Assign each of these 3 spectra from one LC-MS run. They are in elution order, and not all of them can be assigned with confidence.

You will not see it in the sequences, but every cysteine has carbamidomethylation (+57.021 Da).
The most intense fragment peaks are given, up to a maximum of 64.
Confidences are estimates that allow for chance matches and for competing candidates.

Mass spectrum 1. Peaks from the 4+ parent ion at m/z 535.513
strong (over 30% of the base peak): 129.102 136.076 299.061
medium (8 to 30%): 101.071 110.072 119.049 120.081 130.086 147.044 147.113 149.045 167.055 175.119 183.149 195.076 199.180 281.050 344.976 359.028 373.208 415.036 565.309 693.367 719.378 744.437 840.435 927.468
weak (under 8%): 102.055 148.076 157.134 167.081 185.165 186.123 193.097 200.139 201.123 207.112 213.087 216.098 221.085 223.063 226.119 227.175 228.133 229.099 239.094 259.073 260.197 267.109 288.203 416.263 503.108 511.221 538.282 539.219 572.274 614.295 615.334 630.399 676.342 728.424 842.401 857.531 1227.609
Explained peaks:
* 175.119 = y1 +R
* 288.203 = y2 +I
* 565.309 = y4 +NY
* 693.367 = y5 +Q
* 840.435 = y6 +F
* 927.468 = y7 +S
* 1227.609 = y10 +GDK
* 719.378 = y12^2 +PI
* 676.342 = y5-NH3
* 193.097 = a2
* 101.071 = immonium Q
* 102.055 = immonium E
* 110.072 = immonium H
* 120.081 = immonium F
* 136.076 = immonium Y
Call: YGSQEHPIGDKSFQNYIR
Match confidence: 90%
Next best: nothing close
Mods: none
Molecular formula: C95H139N27O30
Intensity explained: 34%
Bonds covered: 8 of 17

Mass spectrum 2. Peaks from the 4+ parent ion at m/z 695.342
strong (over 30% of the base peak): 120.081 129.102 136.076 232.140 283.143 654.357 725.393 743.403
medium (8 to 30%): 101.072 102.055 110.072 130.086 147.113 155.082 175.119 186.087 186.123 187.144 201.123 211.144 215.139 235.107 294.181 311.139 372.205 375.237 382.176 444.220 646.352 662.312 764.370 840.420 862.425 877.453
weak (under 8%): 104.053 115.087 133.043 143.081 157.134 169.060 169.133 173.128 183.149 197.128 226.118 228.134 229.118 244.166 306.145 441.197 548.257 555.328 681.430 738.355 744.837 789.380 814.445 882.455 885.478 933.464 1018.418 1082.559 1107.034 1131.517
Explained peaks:
* 175.119 = y1 +R
* 232.140 = y2 +G
* 444.220 = y4 +PD
* 654.357 = y6 +PL
* 725.393 = y7 +A
* 840.420 = y8 +D
* 1082.559 = y10 +NK
* 1107.034 = y19^2
* 738.355 = y19^3
* 311.139 = b2 +FY
* 382.176 = b3 +A
* 283.143 = a2
* 115.087 = AA-CO internal
* 143.081 = AA internal
* 155.082 = PG internal
* 183.149 = LP-CO internal
* 186.087 = GQ internal
* 211.144 = LP internal
* 228.134 = LN internal
* 235.107 = YA internal
* 306.145 = YAA internal
* 548.257 = PGQQH internal
* 101.072 = immonium Q
* 110.072 = immonium H
* 120.081 = immonium F
* 133.043 = immonium C(cam)
* 136.076 = immonium Y
Call: FYAALPGQQHCYFLNKDAPLPDGR
Match confidence: 90%
Next best: nothing close
Mods: only the fixed ones
Molecular formula: C127H184N34O35S
Intensity explained: 61%
Bonds covered: 10 of 23

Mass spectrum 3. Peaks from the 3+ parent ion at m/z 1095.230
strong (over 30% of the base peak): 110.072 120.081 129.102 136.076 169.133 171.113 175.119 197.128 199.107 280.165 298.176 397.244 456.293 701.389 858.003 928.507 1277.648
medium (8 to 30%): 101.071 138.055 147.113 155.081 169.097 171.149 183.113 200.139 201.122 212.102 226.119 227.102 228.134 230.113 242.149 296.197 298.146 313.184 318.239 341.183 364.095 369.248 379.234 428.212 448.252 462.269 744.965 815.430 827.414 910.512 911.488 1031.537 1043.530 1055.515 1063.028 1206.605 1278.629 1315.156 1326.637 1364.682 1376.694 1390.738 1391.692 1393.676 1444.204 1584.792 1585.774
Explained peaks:
* 175.119 = y1 +R
* 701.389 = y7
* 815.430 = y8 +N
* 928.507 = y9 +L
* 1043.530 = y10 +D
* 1206.605 = y11 +Y
* 1277.648 = y12 +A
* 1390.738 = y13 +L
* 1584.792 = y15 +GH
* 1364.682 = y26^2
* 199.107 = b2 +TP
* 298.176 = b3 +V
* 397.244 = b4 +V
* 910.512 = y9-H2O
* 911.488 = y9-NH3
* 280.165 = b3-H2O
* 379.234 = b4-H2O
* 171.113 = a2
* 369.248 = a4
* 155.081 = GP internal
* 169.097 = PA internal
* 169.133 = PV-CO internal
* 183.113 = VT-H2O internal
* 197.128 = PV internal
* 200.139 = LN-CO internal
* 201.122 = VT internal
* 212.102 = PN internal
* 228.134 = LN internal
* 242.149 = LQ internal
* 296.197 = PVV internal
* 428.212 = GELQ internal
* 101.071 = immonium Q
* 110.072 = immonium H
* 120.081 = immonium F
* 136.076 = immonium Y
Call: TPVVTGTGPNFSLGELQGHLAYDLNPASTGLR via the M+1 peak
Match confidence: 80%
Next best: TPVVTGTGPN[Deamidated]FSLGELQGHLAYDLNPASTGLR (5%)

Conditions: Species: Homo sapiens. Conditions of this sample: material: peripheral blood mononuclear cells; treatment: untreated control; extract: nuclear proteins; method: Q Exactive LC-MS/MS. Proteolysis: trypsin. Fragmentation type: HCD.